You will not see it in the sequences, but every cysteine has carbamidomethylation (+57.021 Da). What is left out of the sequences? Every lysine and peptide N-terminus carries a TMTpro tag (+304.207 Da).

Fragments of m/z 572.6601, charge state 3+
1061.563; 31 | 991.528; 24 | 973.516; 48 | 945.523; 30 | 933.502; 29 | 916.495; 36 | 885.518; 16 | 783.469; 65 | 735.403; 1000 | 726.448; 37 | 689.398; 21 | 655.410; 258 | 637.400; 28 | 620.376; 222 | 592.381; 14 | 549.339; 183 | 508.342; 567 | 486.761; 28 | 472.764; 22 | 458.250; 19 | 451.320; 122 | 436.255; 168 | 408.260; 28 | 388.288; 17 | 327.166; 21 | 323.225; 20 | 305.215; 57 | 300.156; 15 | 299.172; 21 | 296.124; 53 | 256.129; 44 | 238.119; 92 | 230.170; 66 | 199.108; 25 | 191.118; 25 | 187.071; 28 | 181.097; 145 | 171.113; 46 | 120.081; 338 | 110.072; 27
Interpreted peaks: 451.320 y(1), 508.342 y(2), 655.410 y(3), 726.448 y(4), 783.469 y(5), 436.255 b(1), 549.339 b(2), 620.376 b(3), 735.403 b(4), 933.502 b(6), 1061.563 b(8), 637.400 y(3)-H2O, 408.260 a(1), 592.381 a(3), 171.113 internal PT-CO, 181.097 internal PT-H2O, 187.071 internal AD, 199.108 internal PT, 238.119 internal PTG-H2O, 256.129 internal PTG, 300.156 internal LAD, 327.166 internal PTGA, 120.081 imm F, 305.215 whole tag
Interpretation: MLADPTGAFGK
Est. probability: 99%
Elemental formula: C65[13C]14H128N14[15N]4O21S; Calculated monoisotopic mass: 1714.9573 Da; Precursor error: +0.7 ppm; Matched intensity: 88%; Bond coverage: 9 of 10; Organism: Python bivittatus

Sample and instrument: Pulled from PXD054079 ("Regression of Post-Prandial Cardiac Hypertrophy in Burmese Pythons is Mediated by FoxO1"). Origin (species): Python bivittatus. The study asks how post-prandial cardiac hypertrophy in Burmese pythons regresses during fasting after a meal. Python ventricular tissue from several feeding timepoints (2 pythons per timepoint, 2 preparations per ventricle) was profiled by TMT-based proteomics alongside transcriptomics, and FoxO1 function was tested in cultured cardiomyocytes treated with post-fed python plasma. Recorded for this sample: material: heart ventricle tissue; mixed: pooled feeding timepoints (TMT multiplex). Protease: trypsin. Mass spectrometer used: Q Exactive HF-X. Peaks come from MaxQuant's processed lists, in which most multiply charged fragments are given as 1+.